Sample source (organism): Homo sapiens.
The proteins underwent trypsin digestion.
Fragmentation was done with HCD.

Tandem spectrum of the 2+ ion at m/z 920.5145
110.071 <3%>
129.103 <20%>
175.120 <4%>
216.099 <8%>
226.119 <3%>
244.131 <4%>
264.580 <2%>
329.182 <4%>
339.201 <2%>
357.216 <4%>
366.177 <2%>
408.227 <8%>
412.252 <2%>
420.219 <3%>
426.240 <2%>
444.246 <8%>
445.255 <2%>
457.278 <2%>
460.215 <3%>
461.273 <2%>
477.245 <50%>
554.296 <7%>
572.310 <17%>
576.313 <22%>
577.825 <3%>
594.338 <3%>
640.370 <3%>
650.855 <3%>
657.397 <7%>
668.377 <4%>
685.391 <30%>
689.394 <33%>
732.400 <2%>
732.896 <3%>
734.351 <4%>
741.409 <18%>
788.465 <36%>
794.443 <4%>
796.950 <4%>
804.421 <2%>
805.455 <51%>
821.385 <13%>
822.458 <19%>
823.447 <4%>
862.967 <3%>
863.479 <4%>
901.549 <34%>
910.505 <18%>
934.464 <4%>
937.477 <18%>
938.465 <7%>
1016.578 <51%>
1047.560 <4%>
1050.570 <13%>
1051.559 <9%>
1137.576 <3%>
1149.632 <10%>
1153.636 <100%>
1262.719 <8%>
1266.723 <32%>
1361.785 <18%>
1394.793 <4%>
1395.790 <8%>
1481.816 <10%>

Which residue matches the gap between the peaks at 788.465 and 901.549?
Spacing 113.084 -> leucine or isoleucine (L/I), residue mass 113.084.

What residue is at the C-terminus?
Residue: arginine (R).

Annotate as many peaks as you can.
175.120 (y(1) +R) | 420.219 (y(4) +GST) | 477.245 (y(5) +G) | 576.313 (y(6) +V) | 689.394 (y(7) +L) | 788.465 (y(8) +V) | 901.549 (y(9) +I) | 1016.578 (y(10) +D) | 1153.636 (y(11) +H) | 1266.723 (y(12) +I) | 460.215 (y(5)-17) | 244.131 (int DK) | 366.177 (int IHD) | 110.071 (immonium H)

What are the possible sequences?
MDKAKIHDIVLVGGSTR
Confidence in the match: 99%

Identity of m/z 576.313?
The peak at m/z 576.313 is assigned to y(6), which represents the last 6 residues (VGGSTR), charge 1+.